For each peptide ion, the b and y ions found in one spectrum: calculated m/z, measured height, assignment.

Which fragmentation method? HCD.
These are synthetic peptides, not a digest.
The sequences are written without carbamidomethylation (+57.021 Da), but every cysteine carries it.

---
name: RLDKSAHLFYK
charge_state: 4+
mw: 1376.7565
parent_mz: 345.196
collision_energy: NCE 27
mz: [147.113, 257.161, 270.152, 270.192, 285.668, 289.157, 300.677, 307.847, 310.176, 331.855, 336.195, 354.197, 370.198, 385.219, 389.716, 404.725, 411.224, 433.232, 457.245, 461.267, 497.279, 513.314, 534.801, 554.793, 570.329, 600.346, 671.383, 707.388, 778.425, 865.457]
I: [26, 2, 9, 22, 8, 2, 3, 1, 38, 6, 8, 27, 1, 61, 14, 100, 1, 39, 47, 34, 3, 6, 19, 1, 21, 1, 3, 7, 1, 3]
annotation: ["y1", "b4(2+)", "b7(3+)", "b2", "y4(2+)", "y7(3+)", "b5(2+)", "b8(3+)", "y2", "y8(3+)", "b6(2+)", "y5(2+)", "y9(3+)", "b3", "y6(2+)", "b7(2+)", "b10(3+)", "y7(2+)", "y3", "b8(2+)", "y8(2+)", "b4", "b9(2+)", "y9(2+)", "y4", "b5", "b6", "y5", "y6", "y7"]

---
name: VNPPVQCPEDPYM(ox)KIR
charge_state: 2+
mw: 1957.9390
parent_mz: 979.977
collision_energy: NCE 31
mz: [175.119, 214.119, 288.203, 311.171, 408.224, 416.298, 507.293, 635.351, 726.834, 795.382, 823.449, 824.895, 873.421, 930.443, 938.476, 1067.519, 1136.504, 1164.572, 1324.602, 1452.661, 1551.729, 1648.782]
I: [2, 6, 1, 1, 1, 1, 1, 2, 1, 2, 17, 3, 100, 3, 1, 1, 1, 7, 3, 2, 1, 2]
annotation: ["y1", "b2", "y2", "b3", "b4", "y3", "b5", "b6", "y11(2+)", "b7", "y6", "y13(2+)", "y14(2+)", "y15(2+)", "y7", "y8", "b10", "y9", "y10", "y11", "y12", "y13"]

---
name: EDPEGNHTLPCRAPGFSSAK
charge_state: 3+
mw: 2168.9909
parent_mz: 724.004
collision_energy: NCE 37
mz: [147.113, 218.150, 245.077, 305.182, 347.182, 392.214, 539.282, 589.293, 596.304, 642.237, 645.835, 693.357, 696.359, 764.394, 764.888, 779.295, 821.910, 850.420, 914.942, 920.495, 963.468, 1080.526, 1177.578, 1290.662, 1391.710]
I: [72, 43, 24, 31, 4, 23, 5, 60, 7, 4, 13, 44, 25, 16, 19, 4, 5, 22, 12, 6, 11, 8, 100, 20, 24]
annotation: ["y1", "y2", "b2", "y3", "y7(2+)", "y4", "y5", "y11(2+)", "y6", "b6", "y12(2+)", "y7", "y13(2+)", "y8", "y14(2+)", "b7", "y15(2+)", "y16(2+)", "y17(2+)", "y9", "y18(2+)", "y10", "y11", "y12", "y13"]

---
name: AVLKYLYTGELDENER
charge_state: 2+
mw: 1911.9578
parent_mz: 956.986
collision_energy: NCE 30
mz: [171.113, 175.119, 284.197, 412.292, 418.204, 547.247, 575.355, 662.274, 688.439, 775.358, 815.391, 851.503, 871.933, 904.401, 952.550, 961.422, 1062.470, 1138.614, 1225.533, 1338.617, 1501.681, 1629.776]
I: [42, 18, 23, 14, 14, 41, 50, 11, 22, 17, 27, 7, 9, 9, 4, 53, 77, 1, 100, 87, 75, 8]
annotation: ["b2", "y1", "b3", "b4", "y3", "y4", "b5", "y5", "b6", "y6", "y13(2+)", "b7", "y14(2+)", "y7", "b8", "y8", "y9", "b10", "y10", "y11", "y12", "y13"]

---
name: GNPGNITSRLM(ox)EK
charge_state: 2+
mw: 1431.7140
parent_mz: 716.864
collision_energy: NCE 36
mz: [147.113, 172.072, 269.124, 276.155, 326.146, 440.189, 553.273, 554.295, 582.806, 631.332, 688.354, 692.376, 779.408, 880.456, 897.454, 993.540, 1010.538, 1107.583, 1164.604, 1261.657]
I: [17, 22, 91, 10, 2, 6, 5, 7, 13, 100, 11, 2, 18, 65, 6, 24, 2, 13, 24, 9]
annotation: ["y1", "b2", "b3", "y2", "b4", "b5", "b6", "y9(2+)", "y10(2+)", "y11(2+)", "y12(2+)", "y5", "y6", "y7", "b9", "y8", "b10", "y9", "y10", "y11"]

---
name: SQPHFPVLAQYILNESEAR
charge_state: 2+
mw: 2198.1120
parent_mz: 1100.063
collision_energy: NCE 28
mz: [175.119, 216.098, 246.156, 450.210, 462.231, 597.278, 691.367, 705.316, 793.399, 818.400, 875.462, 906.483, 931.484, 943.992, 977.520, 992.518, 1094.548, 1105.579, 1222.606, 1268.642, 1293.643, 1381.726, 1406.727, 1505.796, 1602.849, 1749.917]
I: [1, 5, 2, 20, 2, 50, 1, 1, 5, 5, 5, 6, 4, 2, 4, 100, 5, 1, 5, 1, 10, 1, 5, 2, 44, 5]
annotation: ["y1", "b2", "y2", "b4", "y4", "b5", "b12(2+)", "y6", "b7", "y7", "y15(2+)", "b8", "y8", "y16(2+)", "b9", "y17(2+)", "y9", "b10", "y10", "b11", "y11", "b12", "y12", "y13", "y14", "y15"]

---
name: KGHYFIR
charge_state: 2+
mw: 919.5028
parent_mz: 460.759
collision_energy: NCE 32
mz: [175.119, 323.183, 368.200, 396.711, 435.271, 598.335, 735.394, 792.415]
I: [47, 26, 85, 31, 32, 86, 41, 100]
annotation: ["y1", "b3", "y5(2+)", "y6(2+)", "y3", "y4", "y5", "y6"]

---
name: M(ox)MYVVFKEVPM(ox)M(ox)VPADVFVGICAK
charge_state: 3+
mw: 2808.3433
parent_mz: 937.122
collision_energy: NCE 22
mz: [147.113, 279.083, 442.146, 541.215, 548.286, 588.808, 638.342, 640.283, 694.327, 767.844, 785.377, 787.352, 794.423, 817.378, 833.904, 883.438, 901.423, 1008.518, 1079.555, 1085.541, 1135.075, 1143.558, 1176.608, 1184.609, 1266.141, 1275.677]
I: [3, 23, 10, 16, 7, 37, 5, 14, 6, 29, 6, 6, 9, 55, 88, 5, 5, 7, 6, 17, 21, 46, 100, 10, 21, 6]
annotation: ["y1", "b2", "b3", "b4", "y5", "y11(2+)", "y12(2+)", "b5", "b11(2+)", "b12(2+)", "y14(2+)", "b6", "y7", "b13(2+)", "y15(2+)", "y16(2+)", "b15(2+)", "y9", "y10", "y19(2+)", "y20(2+)", "b9", "y11", "y21(2+)", "y22(2+)", "y12"]